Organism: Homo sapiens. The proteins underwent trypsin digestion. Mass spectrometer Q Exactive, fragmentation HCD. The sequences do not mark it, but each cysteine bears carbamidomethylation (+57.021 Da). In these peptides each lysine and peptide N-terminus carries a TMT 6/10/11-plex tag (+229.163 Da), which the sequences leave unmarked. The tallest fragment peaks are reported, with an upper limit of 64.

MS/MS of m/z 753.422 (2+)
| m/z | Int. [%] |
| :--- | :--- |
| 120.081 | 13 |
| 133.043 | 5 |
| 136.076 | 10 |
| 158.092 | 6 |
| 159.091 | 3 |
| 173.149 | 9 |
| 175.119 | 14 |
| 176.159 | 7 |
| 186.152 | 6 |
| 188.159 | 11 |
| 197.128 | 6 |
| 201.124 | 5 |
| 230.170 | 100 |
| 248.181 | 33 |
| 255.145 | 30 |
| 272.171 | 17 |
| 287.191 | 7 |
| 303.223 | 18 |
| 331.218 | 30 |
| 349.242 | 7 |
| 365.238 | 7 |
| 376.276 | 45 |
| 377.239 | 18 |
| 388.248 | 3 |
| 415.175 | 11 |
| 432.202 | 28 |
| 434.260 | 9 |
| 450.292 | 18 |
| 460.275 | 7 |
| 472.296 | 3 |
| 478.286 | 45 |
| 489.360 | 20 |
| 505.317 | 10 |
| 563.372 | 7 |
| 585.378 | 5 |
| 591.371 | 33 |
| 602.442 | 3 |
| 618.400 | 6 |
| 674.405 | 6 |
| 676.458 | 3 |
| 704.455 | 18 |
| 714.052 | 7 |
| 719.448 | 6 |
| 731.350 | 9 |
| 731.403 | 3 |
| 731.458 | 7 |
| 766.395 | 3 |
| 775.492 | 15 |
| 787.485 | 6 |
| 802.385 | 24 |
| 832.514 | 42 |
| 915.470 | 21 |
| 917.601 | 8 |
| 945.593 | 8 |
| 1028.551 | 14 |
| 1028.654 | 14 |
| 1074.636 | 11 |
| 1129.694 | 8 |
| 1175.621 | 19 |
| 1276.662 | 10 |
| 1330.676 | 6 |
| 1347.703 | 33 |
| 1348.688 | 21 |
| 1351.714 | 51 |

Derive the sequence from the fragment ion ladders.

In neutral form, the 2+ precursor at m/z 753.422 has a mass of 1504.829 Da.

y-ion ladder, read starting at the C-terminus, from H2O plus a proton (19.018):
y1 175.119: +156.101 = R
y2 272.171: +97.052 = P
y3 432.202: +160.031 = C(+57.02)
y ion 731.350: +299.148 = maybe L/I + W; order not shown
y ion 802.385: +71.035 = A
y ion 915.470: +113.085 = L/I
y ion 1028.551: +113.081 = L/I
y ion 1175.621: +147.070 = F
Remainder from the last y ion to MH+: 330.22 = T with the terminal +229.16

b ions, from the N-terminus, starting at a proton (1.007):
b1 331.218: +330.211 = T with the terminal +229.16
b2 478.286: +147.068 = F
b3 591.371: +113.085 = L/I
b4 704.455: +113.084 = L/I
b5 775.492: +71.037 = A
b6 832.514: +57.022 = G
b7 945.593: +113.079 = L/I
b8 1074.636: +129.043 = E
Taking water and the last b ion from MH+ leaves 413.19 = residues not identified by this step

matched_peptide = TFLLAGIECPR; calculated_mass = 1504.827 Da. Telling L from I takes more than these masses.

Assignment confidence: 0.99
Fragment annotation:
120.08: imm F
133.04: imm C(cam)
158.09: y1-17
175.12: y1
230.17: intact tag
255.15: y2-17
272.17: y2
303.22: a1
331.22: b1
415.18: y3-17
432.20: y3
450.29: a2
460.28: b2-18
478.29: b2
563.37: a3
591.37: b3
676.46: a4
704.46: b4
731.35: y6
775.49: b5
802.39: y7
832.51: b6
915.47: y8
917.60: a7
945.59: b7
1028.55: y9
1074.64: b8
1175.62: y10